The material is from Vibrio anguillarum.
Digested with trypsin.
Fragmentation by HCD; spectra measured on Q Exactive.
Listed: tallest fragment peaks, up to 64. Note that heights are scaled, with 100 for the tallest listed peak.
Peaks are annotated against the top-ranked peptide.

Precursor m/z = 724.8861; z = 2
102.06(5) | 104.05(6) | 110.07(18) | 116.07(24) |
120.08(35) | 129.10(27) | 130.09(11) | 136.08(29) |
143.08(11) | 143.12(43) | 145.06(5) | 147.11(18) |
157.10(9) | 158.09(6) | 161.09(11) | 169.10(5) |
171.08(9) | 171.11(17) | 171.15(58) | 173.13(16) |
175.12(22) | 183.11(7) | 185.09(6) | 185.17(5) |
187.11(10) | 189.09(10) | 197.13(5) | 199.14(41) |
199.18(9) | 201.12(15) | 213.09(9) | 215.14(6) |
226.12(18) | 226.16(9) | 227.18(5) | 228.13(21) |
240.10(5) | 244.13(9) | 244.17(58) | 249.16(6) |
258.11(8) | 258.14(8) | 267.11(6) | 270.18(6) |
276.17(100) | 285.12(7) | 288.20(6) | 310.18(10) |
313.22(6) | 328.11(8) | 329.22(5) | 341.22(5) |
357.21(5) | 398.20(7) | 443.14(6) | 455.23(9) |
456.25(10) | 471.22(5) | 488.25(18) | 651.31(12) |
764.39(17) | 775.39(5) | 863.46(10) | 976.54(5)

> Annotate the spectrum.
175.12 → y1 +R
276.17 → y2 +T
488.25 → y4 +PD
651.31 → y5 +Y
764.39 → y6 +L
863.46 → y7 +V
976.54 → y8 +L
171.11 → b2 +GL
258.14 → b3 +S
158.09 → y1-NH3
471.22 → y4-NH3
455.23 → b6-H2O
143.12 → a2
136.08 → imm. Y

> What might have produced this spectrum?
* GLSGGTLVLYPDTR - 90%

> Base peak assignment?
The ion at m/z 276.17 is y2, corresponding to the last 2 residues (TR), charge 1+.

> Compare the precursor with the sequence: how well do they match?
The mass error is -6.5 ppm, as the calculated m/z is 724.8908.

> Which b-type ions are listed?
b2 and b3.